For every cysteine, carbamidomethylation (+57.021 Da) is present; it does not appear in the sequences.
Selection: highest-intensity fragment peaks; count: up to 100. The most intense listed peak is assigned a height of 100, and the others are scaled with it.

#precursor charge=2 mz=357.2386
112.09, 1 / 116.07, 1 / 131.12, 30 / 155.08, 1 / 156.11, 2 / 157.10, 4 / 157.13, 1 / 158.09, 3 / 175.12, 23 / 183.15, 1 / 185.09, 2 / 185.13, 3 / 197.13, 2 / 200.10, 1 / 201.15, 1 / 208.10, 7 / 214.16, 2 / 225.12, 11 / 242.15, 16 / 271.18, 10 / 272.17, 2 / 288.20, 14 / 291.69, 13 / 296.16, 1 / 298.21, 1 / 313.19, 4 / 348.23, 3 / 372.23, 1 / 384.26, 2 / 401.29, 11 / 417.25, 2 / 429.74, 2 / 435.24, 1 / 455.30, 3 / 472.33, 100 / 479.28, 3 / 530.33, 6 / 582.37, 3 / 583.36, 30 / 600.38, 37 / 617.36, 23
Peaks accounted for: 175.12 is y1, 288.20 is y2, 401.29 is y3, 472.33 is y4, 600.38 is y6, 185.13 is b2, 242.15 is b3, 313.19 is b4, 158.09 is y1-NH3, 271.18 is y2-NH3, 384.26 is y3-NH3, 455.30 is y4-NH3, 583.36 is y6-NH3, 157.13 is a2, 214.16 is a3, 348.23 is precursor-H2O++, 200.10 is AGA internal, 298.21 is ALL internal, 112.09 is R-NH3 immonium
ID: IAGALLR (weak, 50%); or LAGALLR (weak, 50%)
Observed mass: 712.463 Da

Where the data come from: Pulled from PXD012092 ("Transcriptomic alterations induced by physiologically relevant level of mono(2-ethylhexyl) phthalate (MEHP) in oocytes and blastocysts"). The biological source of the sample is Bos taurus. The protein sample was treated with trypsin for digestion. The peptides were measured on Q Exactive.